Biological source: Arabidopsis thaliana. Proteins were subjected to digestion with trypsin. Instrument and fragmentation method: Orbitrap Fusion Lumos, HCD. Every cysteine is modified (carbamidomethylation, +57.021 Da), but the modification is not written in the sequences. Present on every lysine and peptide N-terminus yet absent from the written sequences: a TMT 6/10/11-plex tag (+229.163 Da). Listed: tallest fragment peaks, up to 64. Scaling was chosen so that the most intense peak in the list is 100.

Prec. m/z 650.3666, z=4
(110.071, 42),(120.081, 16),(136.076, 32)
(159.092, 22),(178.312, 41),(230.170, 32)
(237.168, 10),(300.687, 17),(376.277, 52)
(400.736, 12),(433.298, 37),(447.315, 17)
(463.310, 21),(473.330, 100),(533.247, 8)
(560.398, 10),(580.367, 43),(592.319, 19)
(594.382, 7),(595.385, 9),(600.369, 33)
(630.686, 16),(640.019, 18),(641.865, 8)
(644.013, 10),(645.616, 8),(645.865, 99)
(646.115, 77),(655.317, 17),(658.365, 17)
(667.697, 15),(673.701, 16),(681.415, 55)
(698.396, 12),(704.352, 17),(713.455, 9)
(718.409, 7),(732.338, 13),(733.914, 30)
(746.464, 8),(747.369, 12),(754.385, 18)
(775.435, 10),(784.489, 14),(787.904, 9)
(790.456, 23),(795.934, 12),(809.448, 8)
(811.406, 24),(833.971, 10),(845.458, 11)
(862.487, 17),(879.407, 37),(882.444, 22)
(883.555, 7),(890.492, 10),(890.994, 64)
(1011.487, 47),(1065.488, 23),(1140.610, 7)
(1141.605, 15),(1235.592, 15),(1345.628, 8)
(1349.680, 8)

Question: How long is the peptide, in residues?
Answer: Its length is 21 residues.

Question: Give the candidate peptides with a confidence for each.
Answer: NVGLDRPSDLVALSGGHTFGK
Assignment confidence: confident
Next best: -

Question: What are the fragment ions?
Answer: 645.865: parent-H2O++++, 646.115: parent-NH3++++, 890.994: b16++, 681.415: y4, 376.277: y1, 580.367: y3, 110.071: immonium H, 433.298: y2, 230.170: whole tag, 733.914: b12++, 790.456: b13++, 592.319: b9++, 640.019: b17+++, 862.487: b15++, 673.701: b18+++, 120.081: immonium F, 698.396: b11++, 400.736: y5-H2O++, 833.971: b14++, 809.448: y14++

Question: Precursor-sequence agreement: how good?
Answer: Since the calculated m/z is 650.3656, the error works out to +1.6 ppm.

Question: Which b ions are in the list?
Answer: b9, b11, b12, b13, b14, b15, b16, b17 and b18.

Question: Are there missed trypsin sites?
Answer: It has none.

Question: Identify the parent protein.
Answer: Peroxidase 32 (PER32, Q9LHB9), residues 183 to 203; it is shared, with other genes numbering 6.